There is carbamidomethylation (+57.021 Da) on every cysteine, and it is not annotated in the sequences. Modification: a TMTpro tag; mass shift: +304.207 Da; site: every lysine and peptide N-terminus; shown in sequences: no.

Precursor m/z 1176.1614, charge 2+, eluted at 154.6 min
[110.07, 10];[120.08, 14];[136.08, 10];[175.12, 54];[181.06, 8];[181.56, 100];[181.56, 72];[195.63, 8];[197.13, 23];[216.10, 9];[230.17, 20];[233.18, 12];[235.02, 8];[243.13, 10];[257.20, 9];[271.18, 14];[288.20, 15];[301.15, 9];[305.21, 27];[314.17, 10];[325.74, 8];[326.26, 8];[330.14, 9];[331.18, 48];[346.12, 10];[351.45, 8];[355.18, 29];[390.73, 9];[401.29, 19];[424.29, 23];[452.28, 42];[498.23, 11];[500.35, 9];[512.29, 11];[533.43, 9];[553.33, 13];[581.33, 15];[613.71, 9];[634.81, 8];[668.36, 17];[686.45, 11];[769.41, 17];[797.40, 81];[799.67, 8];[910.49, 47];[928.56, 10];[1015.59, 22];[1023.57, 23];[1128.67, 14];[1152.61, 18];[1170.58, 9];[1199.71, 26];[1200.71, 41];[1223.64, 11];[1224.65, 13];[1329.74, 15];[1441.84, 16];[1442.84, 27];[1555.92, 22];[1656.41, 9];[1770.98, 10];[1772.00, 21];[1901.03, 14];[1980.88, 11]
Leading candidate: FESEILEAISQNSVVIIR, probability 0.99
PTMs: only the fixed ones
Molecular formula: C99[13C]7H176N24[15N]2O33
Monoisotopic mass: 2350.3069 Da
Error: +0.6 ppm
Matched intensity: 54%
From protein: ATP-dependent RNA helicase A (DHX9, Q08211)
Location: 393-410
Protein's organism: Homo sapiens
Annotated peaks: y1 (175.12), y2 (288.20), y3 (401.29), y4 (500.35), y6 (686.45), y8 (928.56), y9 (1015.59), y10 (1128.67), y11 (1199.71), y13 (1441.84), y16 (1770.98), b1 (452.28), b2 (581.33), b3 (668.36), b4 (797.40), b5 (910.49), b6 (1023.57), b7 (1152.61), b8 (1223.64), y2-NH3 (271.18), a1 (424.29), a2 (553.33), a4 (769.41), int(SQ) (216.10), int(EI) (243.13), int(NSV) (301.15), int(LEA) (314.17), int(SQN) (330.14), int(ESE) (346.12), imm F (120.08), tag ion (305.21), y13 isotope (1442.84), y16 isotope (1772.00)

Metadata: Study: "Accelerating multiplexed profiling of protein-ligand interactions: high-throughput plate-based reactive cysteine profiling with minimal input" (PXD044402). Sample organism: Homo sapiens. The study develops a plate-based, low-input, 18-plex TMT reactive cysteine profiling platform and uses it to screen electrophile libraries and covalent drugs for cysteine engagement in native human cell proteomes. Compound-treated lysates are labelled with a desthiobiotin iodoacetamide probe, multiplexed with TMT, enriched on streptavidin and analysed by LC-MS/MS. Experimental condition: strain: HEK293T; material: cell lysate; extract: DBIA-labelled cysteine peptides, streptavidin enrichment. The sample was digested using trypsin. Instrument: Orbitrap Eclipse (fragmentation by HCD).